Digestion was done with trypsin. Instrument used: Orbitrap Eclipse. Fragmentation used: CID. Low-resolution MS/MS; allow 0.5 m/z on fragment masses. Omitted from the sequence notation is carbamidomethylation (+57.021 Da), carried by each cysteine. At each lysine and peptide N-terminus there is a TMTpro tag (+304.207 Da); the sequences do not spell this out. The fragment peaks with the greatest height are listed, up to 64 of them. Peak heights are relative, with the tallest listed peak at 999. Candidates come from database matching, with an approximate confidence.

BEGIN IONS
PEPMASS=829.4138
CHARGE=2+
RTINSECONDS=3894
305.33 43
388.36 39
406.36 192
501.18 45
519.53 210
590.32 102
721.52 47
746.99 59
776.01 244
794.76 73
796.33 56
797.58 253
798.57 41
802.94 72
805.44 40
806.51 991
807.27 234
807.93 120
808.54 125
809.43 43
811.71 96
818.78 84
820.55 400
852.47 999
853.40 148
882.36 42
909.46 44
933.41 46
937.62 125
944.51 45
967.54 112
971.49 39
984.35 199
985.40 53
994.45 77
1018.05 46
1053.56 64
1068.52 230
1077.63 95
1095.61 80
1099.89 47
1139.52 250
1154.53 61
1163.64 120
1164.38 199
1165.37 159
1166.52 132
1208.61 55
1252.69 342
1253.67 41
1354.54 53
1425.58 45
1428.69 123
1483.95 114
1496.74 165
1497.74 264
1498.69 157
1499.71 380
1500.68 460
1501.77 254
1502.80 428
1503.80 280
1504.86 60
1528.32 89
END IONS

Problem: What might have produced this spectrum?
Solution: TLATDMGTMQER
How sure: very high

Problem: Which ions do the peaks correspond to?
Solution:
mz,ion
721.52,y6
852.47,y7
967.54,y8
1068.52,y9
1139.52,y10
1252.69,y11
406.36,b1
519.53,b2
806.51,b5
937.62,b6
1095.61,b8
1077.63,b8-H2O
1208.61,b9-H2O
820.55,precursor-H2O++
853.40,y7 iso1
1253.67,y11 iso1